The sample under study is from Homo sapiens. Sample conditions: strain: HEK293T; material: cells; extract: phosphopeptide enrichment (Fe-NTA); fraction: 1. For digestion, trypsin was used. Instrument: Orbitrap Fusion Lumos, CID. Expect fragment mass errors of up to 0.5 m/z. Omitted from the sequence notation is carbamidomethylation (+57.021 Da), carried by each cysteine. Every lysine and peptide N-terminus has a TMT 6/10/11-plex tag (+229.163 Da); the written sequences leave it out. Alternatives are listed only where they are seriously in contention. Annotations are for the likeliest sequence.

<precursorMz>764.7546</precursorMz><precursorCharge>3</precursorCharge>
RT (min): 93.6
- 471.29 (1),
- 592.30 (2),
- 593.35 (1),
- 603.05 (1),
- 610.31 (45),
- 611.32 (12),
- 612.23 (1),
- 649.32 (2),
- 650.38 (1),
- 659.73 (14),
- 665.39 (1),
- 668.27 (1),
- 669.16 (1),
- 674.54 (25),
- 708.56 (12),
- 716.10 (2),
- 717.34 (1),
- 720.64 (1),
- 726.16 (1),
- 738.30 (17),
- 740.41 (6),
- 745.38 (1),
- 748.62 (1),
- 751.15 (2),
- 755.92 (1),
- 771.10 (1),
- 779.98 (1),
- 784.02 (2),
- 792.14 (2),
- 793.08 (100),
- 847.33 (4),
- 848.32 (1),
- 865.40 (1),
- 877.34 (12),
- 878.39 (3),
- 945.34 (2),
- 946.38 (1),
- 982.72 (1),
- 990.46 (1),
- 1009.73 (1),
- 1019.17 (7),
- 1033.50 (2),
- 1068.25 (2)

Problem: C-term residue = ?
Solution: Residue: arginine (R).

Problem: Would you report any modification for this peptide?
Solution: Yes. Present: phosphorylation on T12.

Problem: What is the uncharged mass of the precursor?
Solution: (m/z − 1.00728) × 3 = 2291.242 Da.

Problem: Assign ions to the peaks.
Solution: 610.31 -> y6, 945.34 -> y9, 708.56 -> y11++, 877.34 -> b7, 674.54 -> b9++, 847.33 -> y9-H3PO4, 659.73 -> y11-H3PO4++, 793.08 -> b12-H3PO4++, 611.32 -> y6 M+1, 878.39 -> b7 M+1, 946.38 -> y9 M+1

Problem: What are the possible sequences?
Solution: AFGSGIDIKPGT[Phospho]PPIAGR
Certainty: high, 99%